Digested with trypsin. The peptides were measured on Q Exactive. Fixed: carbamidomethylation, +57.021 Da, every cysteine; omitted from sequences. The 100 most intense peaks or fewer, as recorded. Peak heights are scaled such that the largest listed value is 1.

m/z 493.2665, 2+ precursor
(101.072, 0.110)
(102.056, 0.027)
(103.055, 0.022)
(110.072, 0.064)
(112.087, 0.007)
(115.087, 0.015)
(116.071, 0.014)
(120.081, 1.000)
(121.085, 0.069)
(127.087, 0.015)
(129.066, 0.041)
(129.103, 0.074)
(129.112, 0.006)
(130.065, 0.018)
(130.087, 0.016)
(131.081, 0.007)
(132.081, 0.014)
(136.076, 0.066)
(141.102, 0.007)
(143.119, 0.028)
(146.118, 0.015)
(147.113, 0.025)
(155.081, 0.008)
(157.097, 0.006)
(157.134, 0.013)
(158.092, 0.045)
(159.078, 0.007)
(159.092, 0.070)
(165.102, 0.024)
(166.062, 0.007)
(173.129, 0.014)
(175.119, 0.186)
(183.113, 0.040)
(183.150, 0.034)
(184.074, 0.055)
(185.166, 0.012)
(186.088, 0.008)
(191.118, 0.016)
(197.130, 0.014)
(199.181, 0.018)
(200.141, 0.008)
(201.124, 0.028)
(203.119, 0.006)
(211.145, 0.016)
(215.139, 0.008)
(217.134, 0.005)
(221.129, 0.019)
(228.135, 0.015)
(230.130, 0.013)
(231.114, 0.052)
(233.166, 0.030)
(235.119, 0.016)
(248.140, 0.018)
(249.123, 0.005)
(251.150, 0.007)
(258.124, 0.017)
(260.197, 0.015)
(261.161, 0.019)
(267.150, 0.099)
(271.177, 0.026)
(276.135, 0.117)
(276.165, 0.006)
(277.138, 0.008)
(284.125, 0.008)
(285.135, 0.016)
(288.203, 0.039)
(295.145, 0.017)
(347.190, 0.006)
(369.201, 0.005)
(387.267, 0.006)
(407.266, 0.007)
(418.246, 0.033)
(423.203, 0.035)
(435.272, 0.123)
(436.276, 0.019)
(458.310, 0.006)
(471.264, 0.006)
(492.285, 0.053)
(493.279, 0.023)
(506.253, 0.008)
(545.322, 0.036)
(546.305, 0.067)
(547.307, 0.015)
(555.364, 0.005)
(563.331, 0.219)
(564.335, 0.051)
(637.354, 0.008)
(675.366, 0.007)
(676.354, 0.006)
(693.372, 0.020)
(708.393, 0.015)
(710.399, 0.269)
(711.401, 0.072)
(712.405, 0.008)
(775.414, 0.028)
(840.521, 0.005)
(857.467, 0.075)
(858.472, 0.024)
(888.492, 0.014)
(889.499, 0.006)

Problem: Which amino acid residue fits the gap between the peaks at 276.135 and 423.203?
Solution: Peak-to-peak difference 147.068; matches phenylalanine (F), residue mass 147.068.

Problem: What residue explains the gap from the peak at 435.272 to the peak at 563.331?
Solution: Difference 128.059, in line with glutamine (Q) (residue mass 128.059).

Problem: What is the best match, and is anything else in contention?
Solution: GAFFQFLR
ID confidence: 99%

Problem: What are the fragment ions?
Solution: immonium F 120.081, y5 710.399, y4 563.331, y1 175.119, y3 435.272, b3 276.135, a2 101.072, internal FF-CO 267.150, y6 857.467, y5 M+1 711.401, immonium F M+1 121.085, y4-NH3 546.305, y4 M+1 564.335, y1-NH3 158.092, b2 129.066, y2 288.203, y4-H2O 545.322, b4 423.203, y3-NH3 418.246, internal FL-CO 233.166, y2-NH3 271.177, y6 M+1 858.472, y5-NH3 693.372, internal FL 261.161, y3 M+1 436.276, a3 248.140, b3-H2O 258.124, internal FF 295.145, y4-NH3 M+1 547.307, b3 M+1 277.138, y5 M+2 712.405, immonium R-NH3 112.087, y5-NH3 2+ 347.190, immonium R 129.112

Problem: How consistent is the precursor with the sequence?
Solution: Calculated m/z: 493.2663; error: +0.3 ppm.